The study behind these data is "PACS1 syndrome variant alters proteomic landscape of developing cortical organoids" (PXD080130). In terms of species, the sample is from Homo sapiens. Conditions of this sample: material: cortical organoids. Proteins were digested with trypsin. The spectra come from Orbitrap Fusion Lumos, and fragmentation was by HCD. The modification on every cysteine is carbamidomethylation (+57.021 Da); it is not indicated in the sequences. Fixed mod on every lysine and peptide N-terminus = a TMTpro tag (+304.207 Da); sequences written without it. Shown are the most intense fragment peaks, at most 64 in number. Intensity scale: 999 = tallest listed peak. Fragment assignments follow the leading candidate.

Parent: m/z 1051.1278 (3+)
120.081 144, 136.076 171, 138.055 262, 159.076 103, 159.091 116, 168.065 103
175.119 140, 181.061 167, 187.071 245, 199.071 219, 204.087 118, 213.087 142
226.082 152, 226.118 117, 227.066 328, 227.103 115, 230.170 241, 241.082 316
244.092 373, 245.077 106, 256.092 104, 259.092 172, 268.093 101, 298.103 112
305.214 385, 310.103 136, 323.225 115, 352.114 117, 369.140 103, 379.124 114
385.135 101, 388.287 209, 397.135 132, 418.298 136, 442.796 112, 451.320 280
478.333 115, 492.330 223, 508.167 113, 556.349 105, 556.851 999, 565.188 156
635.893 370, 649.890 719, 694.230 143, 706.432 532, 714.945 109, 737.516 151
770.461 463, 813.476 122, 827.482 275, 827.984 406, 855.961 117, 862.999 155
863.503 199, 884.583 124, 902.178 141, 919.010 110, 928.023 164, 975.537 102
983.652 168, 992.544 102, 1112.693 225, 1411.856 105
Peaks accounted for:
ion	m/z
b1	737.516
b2	884.583
b2++	442.796
b3	983.652
b3++	492.330
b4	1112.693
b4++	556.851
b5++	649.890
b6	1411.856
b6++	706.432
b7++	770.461
b8++	827.482
b9++	862.999
y2-H2O	244.092
y2-NH3	245.077
b10-NH3++	919.010
Imm-F	120.081
Imm-W	159.091
intact tag	305.214
b8++ 13C	827.984
b9++ 13C	863.503
Candidates:
#1 KFVEWLQNAEEES[Phospho]ES[Phospho]EGEEN [90%]
Modified residues: phosphorylation on S13 and phosphorylation on S15 | Elemental formula: C117[13C]14H199N27[15N]4O54P2 | Intensity explained: 48% | Bond coverage: 9 of 19 | Measured neutral mass: 3150.362 Da